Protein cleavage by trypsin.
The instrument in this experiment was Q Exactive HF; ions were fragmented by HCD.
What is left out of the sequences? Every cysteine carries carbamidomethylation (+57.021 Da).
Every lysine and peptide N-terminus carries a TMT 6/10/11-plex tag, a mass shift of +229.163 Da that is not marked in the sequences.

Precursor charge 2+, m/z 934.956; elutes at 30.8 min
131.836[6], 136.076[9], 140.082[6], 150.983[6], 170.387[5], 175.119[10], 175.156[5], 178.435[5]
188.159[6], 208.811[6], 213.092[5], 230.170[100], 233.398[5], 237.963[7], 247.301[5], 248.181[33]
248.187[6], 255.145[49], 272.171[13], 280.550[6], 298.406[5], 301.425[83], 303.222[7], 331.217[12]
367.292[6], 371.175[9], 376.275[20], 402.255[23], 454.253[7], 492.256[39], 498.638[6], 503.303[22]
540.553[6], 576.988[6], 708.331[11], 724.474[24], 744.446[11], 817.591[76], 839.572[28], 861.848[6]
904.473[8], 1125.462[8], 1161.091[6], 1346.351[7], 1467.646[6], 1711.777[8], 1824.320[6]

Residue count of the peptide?
14 residues in total.

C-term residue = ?
R, that is, arginine.

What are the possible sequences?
{"TATLQCQESEGYPR": 0.99}

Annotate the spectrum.
136.076 -> immonium Y, 175.119 -> y1, 230.170 -> tag ion, 255.145 -> y2-NH3, 272.171 -> y2, 303.222 -> a1, 331.217 -> b1, 402.255 -> b2, 492.256 -> y4, 503.303 -> b3, 708.331 -> y6, 744.446 -> b5, 904.473 -> b6, 1125.462 -> y9, 1467.646 -> y12

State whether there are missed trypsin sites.
No.

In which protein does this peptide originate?
Junctional adhesion molecule C (Jam3, Q9D8B7), residues 155 to 168.

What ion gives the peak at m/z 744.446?
Ion: b5. m/z: 744.446. Corresponds to the first 5 residues (TATLQ), charge 1+.